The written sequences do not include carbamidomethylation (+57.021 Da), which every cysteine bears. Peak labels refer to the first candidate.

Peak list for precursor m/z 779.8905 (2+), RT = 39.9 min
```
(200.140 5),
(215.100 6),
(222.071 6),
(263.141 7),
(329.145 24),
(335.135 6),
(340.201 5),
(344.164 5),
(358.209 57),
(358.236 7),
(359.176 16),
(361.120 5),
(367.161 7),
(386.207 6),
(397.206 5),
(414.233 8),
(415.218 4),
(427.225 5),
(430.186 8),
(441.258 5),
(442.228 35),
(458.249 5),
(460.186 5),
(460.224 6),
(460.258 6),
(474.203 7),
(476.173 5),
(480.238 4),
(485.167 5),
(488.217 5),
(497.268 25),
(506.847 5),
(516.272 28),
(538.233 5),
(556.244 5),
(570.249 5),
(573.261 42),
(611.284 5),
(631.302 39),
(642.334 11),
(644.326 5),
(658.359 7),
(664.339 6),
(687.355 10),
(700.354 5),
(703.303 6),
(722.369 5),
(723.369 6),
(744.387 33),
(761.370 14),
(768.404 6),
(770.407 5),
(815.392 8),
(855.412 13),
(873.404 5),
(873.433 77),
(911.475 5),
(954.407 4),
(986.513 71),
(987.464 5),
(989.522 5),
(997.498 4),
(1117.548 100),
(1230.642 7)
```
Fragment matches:
ion	m/z
y3+	358.209
y5+	516.272
y6+	631.302
y7+	744.387
y8+	873.433
y9+	986.513
y10+	1117.548
y11+	1230.642
b2+	215.100
b3+	329.145
b4+	442.228
b5+	573.261
b7+	815.392
y8-H2O+	855.412
y12-NH3++	664.339
b5-NH3+	556.244
a4+	414.233
int. NLM	359.176
int. DNLM	474.203
Top hit: VDNLMIELDGTPNK - 0.99
PTMs: none
Calculated monoisotopic mass: 1557.7709 Da
Precursor mass error: -2.8 ppm
Cleavages seen: 9 of 13
Neutral mass: 1557.766 Da

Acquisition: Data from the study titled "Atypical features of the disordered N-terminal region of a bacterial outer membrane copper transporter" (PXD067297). The sample material stems from Caulobacter vibrioides NA1000. Conditions of this sample: strain: NA1000; medium: PYE. Digestion was done with trypsin. MS instrument: timsTOF Pro.